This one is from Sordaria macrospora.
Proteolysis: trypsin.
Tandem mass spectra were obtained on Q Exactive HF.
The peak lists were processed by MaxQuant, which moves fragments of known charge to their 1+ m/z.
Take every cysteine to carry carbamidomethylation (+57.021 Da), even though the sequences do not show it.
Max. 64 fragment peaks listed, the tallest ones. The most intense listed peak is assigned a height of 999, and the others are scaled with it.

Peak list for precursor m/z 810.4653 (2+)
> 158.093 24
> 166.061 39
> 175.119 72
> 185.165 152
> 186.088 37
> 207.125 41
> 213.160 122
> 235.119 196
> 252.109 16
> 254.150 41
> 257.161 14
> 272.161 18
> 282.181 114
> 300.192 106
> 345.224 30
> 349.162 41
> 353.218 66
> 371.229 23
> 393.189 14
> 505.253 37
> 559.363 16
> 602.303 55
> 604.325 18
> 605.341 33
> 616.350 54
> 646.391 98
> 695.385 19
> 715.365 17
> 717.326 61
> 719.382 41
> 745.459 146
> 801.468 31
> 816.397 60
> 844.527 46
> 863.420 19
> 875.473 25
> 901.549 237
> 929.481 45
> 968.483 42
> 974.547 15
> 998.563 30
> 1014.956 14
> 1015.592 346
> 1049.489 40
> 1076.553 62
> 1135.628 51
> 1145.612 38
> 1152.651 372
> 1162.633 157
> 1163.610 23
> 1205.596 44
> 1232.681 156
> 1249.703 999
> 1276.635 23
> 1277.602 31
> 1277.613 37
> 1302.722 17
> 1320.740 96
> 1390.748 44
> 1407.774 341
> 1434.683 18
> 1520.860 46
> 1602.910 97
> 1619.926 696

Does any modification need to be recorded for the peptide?
Modifications to report: none.

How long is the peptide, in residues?
Residue count: 16.

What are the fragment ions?
y1 +R = 175.119 | y3 +AV = 345.224 | y5 +TL = 559.363 | y6 +S = 646.391 | y7 +V = 745.459 | y8 +V = 844.527 | y9 +G = 901.549 | y10 +N = 1015.592 | y11 +H = 1152.651 | y12 +P = 1249.703 | y13 +A = 1320.740 | y14 +S = 1407.774 | y15 +I = 1520.860 | b2 +VI = 213.160 | b3 +S = 300.192 | b4 +A = 371.229 | b6 +PH = 605.341 | b7 +N = 719.382 | b9 +GV = 875.473 | b10 +V = 974.547 | b12 +ST = 1162.633 | y1-NH3 = 158.093 | y2-NH3 = 257.161 | y10-NH3 = 998.563 | y11-NH3 = 1135.628 | y12-NH3 = 1232.681 | y12-H2O²⁺ = 616.350 | y13-H2O = 1302.722 | y14-NH3 = 1390.748 | y14-H2O²⁺ = 695.385 | b3-H2O = 282.181 | b4-H2O = 353.218 | a2 = 185.165 | p-H2O²⁺ = 801.468 | p = 1619.926 | int PH-CO = 207.125 | int PH = 235.119 | int HN = 252.109 | int ISA-H2O = 254.150 | int ISA = 272.161 | int PHN = 349.162 | int SAPH = 393.189 | int PHNGV = 505.253 | int PHNGVV = 604.325

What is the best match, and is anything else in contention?
VISAPHNGVVSTLAVR
Posterior probability: 0.99

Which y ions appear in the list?
y1, y3, y5, y6, y7, y8, y9, y10, y11, y12, y13, y14 and y15.

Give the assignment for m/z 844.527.
Peak at m/z 844.527, assigned y8: the last 8 residues (VVSTLAVR), charge 1+.

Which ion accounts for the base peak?
m/z 1249.703 = y12; the last 12 residues (PHNGVVSTLAVR), charge 1+.

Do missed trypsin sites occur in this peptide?
No missed cleavages.